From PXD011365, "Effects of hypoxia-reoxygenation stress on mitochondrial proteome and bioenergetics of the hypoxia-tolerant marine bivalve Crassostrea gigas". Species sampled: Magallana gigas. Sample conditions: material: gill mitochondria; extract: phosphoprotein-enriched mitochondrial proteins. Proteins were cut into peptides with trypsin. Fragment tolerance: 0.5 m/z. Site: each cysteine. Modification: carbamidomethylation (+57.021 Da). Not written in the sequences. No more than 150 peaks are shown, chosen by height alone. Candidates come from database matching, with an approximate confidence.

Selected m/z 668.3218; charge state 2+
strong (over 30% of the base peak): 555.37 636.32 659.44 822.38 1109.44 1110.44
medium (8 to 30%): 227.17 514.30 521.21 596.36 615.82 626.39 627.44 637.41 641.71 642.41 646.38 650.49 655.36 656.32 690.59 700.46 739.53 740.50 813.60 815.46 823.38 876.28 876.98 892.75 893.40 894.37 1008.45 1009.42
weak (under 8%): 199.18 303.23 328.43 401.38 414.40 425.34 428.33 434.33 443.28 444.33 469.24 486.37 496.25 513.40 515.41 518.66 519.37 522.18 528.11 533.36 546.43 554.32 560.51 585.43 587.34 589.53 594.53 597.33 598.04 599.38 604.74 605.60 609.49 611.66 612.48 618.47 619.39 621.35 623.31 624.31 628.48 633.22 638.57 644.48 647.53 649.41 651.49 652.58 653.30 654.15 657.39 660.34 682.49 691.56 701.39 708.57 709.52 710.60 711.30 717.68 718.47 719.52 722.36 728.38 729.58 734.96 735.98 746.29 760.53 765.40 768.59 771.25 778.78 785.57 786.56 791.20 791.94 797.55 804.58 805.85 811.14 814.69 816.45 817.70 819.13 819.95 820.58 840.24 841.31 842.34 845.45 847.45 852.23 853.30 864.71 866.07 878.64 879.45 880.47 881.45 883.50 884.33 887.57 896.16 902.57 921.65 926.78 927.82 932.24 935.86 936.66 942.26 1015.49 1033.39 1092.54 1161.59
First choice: LITDAWDSMQR
Chance of being right: 99%
Modifications: none; Formula: C57H90N16O19S; Calculated mass: 1334.6289 Da; Mass error: +0.1 ppm; Share of listed intensity explained: 45%; Cleavages seen: 9 of 10; Neutral mass: 1334.629 Da
Identified fragments: y2 (303.23) | y3 (434.33) | y4 (521.21) | y5 (636.32) | y6 (822.38) | y7 (893.40) | y8 (1008.45) | y9 (1109.44) | y9^2+ (555.37) | b2 (227.17) | b4 (443.28) | b5 (514.30) | b6 (700.46) | b7 (815.46) | b10 (1161.59) | b4-H2O (425.34) | b9-H2O (1015.49) | a2 (199.18) | p-H2O^2+ (659.44) | b5 13C (515.41) | y4 13C (522.18) | y5 13C (637.41) | b6 13C (701.39) | b7 13C (816.45) | y6 13C (823.38) | y7 13C (894.37) | y8 13C (1009.42) | y9 13C (1110.44)